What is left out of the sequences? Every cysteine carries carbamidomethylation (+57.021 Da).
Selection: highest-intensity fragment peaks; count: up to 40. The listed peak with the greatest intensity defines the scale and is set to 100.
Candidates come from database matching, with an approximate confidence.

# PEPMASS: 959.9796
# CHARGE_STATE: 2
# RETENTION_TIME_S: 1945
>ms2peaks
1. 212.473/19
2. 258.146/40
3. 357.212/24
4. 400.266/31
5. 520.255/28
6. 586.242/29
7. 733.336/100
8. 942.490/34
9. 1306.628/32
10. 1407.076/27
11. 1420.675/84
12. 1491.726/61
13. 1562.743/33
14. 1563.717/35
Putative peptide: SAVVAAGGGSSGQVTSNGSIGR 0.60
Neutral mass: 1917.945 Da
Peak identities:
y14 1306.628
y16 1420.675
y17 1491.726
y18 1562.743
b3 258.146
b4 357.212

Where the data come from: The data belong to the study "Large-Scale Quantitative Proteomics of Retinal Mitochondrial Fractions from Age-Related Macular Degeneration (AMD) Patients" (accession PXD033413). The sample under study is from Homo sapiens. Sample conditions: material: retinal pigment epithelium, organelle-enriched fraction; clinical group: early AMD (Minnesota Grading System stage 2). Digestion: trypsin. Tandem mass spectra were obtained on Orbitrap Fusion Lumos.